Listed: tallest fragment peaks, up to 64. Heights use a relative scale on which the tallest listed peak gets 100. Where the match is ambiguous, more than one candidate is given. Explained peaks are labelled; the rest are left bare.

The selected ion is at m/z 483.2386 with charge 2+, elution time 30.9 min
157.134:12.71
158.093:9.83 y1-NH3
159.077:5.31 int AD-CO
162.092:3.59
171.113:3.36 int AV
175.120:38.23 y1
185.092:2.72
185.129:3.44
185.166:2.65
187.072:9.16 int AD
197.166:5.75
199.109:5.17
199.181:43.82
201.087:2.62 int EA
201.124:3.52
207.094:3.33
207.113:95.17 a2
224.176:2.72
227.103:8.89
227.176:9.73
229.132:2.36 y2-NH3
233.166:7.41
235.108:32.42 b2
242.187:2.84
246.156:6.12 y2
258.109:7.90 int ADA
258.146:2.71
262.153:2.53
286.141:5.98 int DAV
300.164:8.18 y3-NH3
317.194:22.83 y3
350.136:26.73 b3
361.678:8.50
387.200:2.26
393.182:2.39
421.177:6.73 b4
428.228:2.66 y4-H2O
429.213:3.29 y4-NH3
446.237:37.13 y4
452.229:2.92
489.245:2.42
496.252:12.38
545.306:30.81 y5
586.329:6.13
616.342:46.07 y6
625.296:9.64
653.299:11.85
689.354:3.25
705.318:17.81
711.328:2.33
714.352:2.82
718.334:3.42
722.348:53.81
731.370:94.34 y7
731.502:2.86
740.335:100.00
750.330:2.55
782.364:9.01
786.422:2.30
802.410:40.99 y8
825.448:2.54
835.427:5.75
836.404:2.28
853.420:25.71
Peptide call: YADAVEAAR
Confidence: 99%
PTMs: none; Theoretical neutral mass: 964.4614 Da; Explained intensity: 56%; Bond coverage: 8 of 8

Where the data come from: The proteins were cleaved with trypsin. Instrument: Q Exactive, HCD.